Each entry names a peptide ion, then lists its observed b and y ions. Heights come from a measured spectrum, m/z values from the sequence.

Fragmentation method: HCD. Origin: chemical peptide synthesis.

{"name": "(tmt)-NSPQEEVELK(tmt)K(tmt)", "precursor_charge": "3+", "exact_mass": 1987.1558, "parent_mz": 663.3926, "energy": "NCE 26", "mz_values": [344.213,367.270,376.276,423.812,431.245,488.334,537.868,602.389,779.466,785.399,806.951,822.982,846.618,914.442,975.660,1013.510,1142.553], "intensity_values": [340,140,460,979,779,410,689,470,999,230,350,529,220,500,180,220,300], "annotation": ["b1","y2^2","y1","y3^2","b2","y4^2","y5^2","y6^2","y9^2","b5","b10^2","y10^2","y3","b6","y4","b7","b8"]}

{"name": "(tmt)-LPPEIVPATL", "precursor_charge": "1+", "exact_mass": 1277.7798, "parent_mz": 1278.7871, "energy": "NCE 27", "mz_values": [343.254,401.239,440.307,500.308,666.402,779.486,839.487,878.555,936.540,975.608,1046.645,1147.692], "intensity_values": [180,40,60,20,130,300,10,999,959,10,60,70], "annotation": ["b1","y4","b2","y5","b4","b5","y8","b6","y9","b7","b8","b9"]}

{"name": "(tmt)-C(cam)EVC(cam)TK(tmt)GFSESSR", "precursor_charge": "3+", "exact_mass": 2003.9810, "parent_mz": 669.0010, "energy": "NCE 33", "mz_values": [175.119,349.183,618.828,647.338,743.880,828.910,915.942], "intensity_values": [333,333,333,333,333,999,333], "annotation": ["y1","y3","b6^2","b7^2","y11^2","b10^2","b12^2"]}